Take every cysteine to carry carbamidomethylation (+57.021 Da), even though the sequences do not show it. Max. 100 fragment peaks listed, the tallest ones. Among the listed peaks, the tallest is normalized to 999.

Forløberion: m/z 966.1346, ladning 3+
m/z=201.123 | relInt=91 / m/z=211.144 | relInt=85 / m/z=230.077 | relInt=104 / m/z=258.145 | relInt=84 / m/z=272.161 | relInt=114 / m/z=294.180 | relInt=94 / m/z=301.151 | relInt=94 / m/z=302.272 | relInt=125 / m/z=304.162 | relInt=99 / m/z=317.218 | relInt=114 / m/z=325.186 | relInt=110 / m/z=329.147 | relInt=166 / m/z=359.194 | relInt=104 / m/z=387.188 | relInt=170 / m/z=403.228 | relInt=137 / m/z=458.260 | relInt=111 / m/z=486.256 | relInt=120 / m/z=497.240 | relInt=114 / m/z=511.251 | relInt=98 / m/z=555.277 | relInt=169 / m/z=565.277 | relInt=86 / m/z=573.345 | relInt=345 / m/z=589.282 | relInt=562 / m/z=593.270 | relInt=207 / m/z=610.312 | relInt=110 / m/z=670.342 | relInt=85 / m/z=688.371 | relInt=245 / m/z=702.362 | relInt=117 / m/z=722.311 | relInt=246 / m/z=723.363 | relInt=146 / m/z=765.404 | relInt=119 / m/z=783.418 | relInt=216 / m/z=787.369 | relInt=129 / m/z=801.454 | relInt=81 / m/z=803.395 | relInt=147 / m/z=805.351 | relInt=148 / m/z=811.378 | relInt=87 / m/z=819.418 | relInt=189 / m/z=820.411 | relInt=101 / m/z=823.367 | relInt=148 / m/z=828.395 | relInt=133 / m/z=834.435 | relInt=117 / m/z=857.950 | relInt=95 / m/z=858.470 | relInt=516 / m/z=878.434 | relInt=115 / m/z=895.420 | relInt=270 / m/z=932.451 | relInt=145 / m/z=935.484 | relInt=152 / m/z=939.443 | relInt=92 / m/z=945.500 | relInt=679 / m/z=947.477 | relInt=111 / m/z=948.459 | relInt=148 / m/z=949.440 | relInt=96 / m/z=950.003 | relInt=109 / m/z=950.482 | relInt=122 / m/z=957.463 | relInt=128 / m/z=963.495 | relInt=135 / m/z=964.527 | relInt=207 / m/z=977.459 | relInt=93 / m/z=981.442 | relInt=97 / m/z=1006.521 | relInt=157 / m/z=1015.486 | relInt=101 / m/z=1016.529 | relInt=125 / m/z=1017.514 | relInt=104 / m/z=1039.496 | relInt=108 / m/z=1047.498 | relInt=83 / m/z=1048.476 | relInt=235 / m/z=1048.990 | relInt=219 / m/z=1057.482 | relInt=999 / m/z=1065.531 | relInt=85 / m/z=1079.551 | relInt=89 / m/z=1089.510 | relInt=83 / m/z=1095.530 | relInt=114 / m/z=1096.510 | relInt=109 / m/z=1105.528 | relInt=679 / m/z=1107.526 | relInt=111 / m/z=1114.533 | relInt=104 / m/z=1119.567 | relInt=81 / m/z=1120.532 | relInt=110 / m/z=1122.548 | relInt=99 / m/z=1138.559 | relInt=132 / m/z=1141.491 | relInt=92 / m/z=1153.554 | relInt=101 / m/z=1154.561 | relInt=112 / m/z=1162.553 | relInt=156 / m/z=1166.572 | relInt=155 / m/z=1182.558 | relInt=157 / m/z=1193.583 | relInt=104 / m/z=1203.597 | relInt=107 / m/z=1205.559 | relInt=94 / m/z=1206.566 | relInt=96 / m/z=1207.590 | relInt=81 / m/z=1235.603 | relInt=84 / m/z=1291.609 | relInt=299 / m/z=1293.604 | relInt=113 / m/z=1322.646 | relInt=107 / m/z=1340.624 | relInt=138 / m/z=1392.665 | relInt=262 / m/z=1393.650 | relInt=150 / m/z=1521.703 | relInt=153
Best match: VDTGLSPLP(+15.99)GGHEVETWCSGLDGLVER - likely, 65%; VDTGLSPLPGGH(+15.99)EVETWCSGLDGLVER - unlikely, 10%; something else - unlikely, 25%
Assigned peaks (first sequence):
internal-GLS 258.145
internal-TGL 272.161
y2 304.162
internal-TGLS 359.194
internal-DTGL 387.188
y3 403.228
a5 458.260
b5 486.256
b6-H2O 555.277
b12-H2O 2+ 565.277
y5 573.345
internal-P(+15.99)GGHEV 593.270
b7 670.342
y6 688.371
b8-H2O 765.404
b8 783.418
y7 801.454
b16 2+ 803.395
y8 858.470
b10-H2O 935.484
y9 945.500
b20 2+ 1048.476
y19-NH3 2+ 1048.990
y19 2+ 1057.482
y10 1105.528
y21-H2O 2+ 1153.554
y21 2+ 1162.553
y11 1291.609
y12 1392.665
y13 1521.703

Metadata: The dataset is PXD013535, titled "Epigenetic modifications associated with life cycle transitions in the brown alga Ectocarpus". organism=Ectocarpus siliculosus. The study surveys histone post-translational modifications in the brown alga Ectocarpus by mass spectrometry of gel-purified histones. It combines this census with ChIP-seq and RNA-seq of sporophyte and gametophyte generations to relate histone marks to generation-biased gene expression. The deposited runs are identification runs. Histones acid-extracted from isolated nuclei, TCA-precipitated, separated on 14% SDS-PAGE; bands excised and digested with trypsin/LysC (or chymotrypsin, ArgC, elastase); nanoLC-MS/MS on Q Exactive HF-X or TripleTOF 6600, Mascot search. Conditions of this sample: strain: Ec32; material: histones from isolated nuclei; extract: acid-extracted histones, SDS-PAGE gel band, protease digest. Proteins were digested with trypsin. Acquisition details: instrument Q Exactive HF-X, fragmentation HCD.